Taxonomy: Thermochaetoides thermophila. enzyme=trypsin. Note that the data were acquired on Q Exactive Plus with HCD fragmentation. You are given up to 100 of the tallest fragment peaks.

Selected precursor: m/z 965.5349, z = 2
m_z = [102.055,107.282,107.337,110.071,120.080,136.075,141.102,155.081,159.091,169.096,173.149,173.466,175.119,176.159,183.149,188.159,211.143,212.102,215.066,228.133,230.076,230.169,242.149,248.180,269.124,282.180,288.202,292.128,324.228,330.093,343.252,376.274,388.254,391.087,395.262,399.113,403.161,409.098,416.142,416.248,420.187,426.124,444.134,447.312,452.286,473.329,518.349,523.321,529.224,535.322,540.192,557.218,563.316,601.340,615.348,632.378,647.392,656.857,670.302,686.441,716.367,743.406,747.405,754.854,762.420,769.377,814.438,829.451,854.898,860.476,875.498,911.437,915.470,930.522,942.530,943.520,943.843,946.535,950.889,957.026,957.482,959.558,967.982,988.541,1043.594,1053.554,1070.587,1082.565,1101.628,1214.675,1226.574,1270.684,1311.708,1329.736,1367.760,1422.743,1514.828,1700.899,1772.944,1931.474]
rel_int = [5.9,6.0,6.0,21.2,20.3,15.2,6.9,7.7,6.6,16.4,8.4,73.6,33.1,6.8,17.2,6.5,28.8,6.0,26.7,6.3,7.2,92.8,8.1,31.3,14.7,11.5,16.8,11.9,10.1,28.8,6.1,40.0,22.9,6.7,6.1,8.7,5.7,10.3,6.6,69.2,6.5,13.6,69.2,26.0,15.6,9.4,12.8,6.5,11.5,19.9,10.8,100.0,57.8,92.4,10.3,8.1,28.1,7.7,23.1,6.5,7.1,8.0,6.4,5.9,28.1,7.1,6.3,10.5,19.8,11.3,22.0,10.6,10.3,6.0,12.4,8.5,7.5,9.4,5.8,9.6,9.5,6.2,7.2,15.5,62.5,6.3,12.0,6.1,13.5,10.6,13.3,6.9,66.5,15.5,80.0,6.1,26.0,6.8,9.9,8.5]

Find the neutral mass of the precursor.
The calculation (m/z − 1.00728) × 2 returns 1929.055 Da.

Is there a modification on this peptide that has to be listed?
Yes (a TMT 6/10/11-plex tag on the N-terminus).

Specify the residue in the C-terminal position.
Residue: arginine (R).

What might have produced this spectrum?
[TMT6plex]-WFPSLQILDGQQIR
Estimated confidence: confident

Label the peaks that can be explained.
230.17: tag ion | 601.34: y5 | 1367.76: y12 | 416.25: b1 | 563.32: b2 | 175.12: y1 | 1514.83: b11 | 388.25: a1 | 120.08: imm. F | 535.32: a2 | 288.20: y2 | 988.54: b6 | 1329.74: b9 | 1101.63: b7 | 942.53: y8 | 1070.59: y9 | 860.48: b5 | 829.45: y7 | 957.03: precursor-NH3²⁺ | 632.38: a3 | 716.37: y6 | 159.09: imm. W | 747.41: b4

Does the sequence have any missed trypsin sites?
Missed sites: 0.

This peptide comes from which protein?
mRNA export factor MEX67 (CTHT_0059630, G0SET4, Chaetomium thermophilum), residues 338 to 351.

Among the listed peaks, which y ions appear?
y1, y2, y5, y6, y7, y8, y9 and y12.